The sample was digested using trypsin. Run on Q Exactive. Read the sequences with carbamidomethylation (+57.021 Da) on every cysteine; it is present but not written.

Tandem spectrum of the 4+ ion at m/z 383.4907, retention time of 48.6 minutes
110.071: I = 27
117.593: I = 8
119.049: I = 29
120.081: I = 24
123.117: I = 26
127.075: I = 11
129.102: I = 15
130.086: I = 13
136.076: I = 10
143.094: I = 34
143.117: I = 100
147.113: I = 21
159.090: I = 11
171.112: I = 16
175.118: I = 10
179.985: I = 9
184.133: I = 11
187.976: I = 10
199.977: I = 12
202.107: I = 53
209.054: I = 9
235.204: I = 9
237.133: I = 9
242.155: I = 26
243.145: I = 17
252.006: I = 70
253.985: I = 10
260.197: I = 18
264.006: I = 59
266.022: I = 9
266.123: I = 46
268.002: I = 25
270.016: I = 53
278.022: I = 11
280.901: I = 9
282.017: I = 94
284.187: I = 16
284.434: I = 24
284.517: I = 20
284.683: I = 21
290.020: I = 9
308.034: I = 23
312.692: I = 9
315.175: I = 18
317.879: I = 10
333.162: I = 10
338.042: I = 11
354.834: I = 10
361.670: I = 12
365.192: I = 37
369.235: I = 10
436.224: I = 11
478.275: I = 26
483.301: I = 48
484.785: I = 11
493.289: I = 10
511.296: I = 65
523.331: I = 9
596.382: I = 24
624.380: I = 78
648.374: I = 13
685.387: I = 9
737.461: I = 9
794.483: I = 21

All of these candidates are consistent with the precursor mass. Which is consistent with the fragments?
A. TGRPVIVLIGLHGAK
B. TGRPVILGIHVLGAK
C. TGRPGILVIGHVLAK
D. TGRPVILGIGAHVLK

D, namely TGRPVILGIGAHVLK. Matched b and y ions stand at 5 for A, 8 for B, 8 for C and 10 for D.

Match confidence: 99%
Peak annotations: b6 at 624.380, b5 at 511.296, a5 at 483.301, int(GAH) at 266.123, int(GAHV) at 365.192, H immonium at 110.071, a6 at 596.382, b8 at 794.483, y1 at 147.113, b3 at 315.175, y2 at 260.197, y5^2 at 284.187, y1-H2O at 129.102, y1-NH3 at 130.086, b7^2 at 369.235, b5-H2O at 493.289, b7 at 737.461, b6^2 at 312.692